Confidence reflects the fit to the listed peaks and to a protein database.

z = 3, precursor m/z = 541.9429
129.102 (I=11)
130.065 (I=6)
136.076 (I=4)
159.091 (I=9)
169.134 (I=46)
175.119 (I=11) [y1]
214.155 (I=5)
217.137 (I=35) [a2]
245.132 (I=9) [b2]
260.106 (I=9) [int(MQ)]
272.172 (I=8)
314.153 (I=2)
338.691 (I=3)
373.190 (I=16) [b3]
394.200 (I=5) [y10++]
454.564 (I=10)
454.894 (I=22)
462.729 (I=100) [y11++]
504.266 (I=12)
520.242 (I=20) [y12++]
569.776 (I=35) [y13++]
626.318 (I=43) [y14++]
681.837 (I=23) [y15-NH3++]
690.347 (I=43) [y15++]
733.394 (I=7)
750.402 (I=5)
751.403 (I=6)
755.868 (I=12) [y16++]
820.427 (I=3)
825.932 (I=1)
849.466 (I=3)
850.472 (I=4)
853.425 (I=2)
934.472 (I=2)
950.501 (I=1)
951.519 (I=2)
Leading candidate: LMQLVDHRGGGGGGGGR
Assignment confidence: very high
Runners-up: n/a
Molecular formula: C65H110N26O21S
Monoisotopic mass: 1622.8060 Da
Backbone bonds with an ion: 8 of 16
Species: Mus musculus
Order not fixed by the main ion series: R8-G16

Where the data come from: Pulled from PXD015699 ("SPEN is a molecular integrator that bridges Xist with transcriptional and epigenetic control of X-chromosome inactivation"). The sample is from Mus musculus. Conditions of this sample: material: nuclear extract; extract: GFP-trap immunoprecipitate. The sample was digested using trypsin. Acquisition details: instrument Q Exactive HF-X, fragmentation HCD.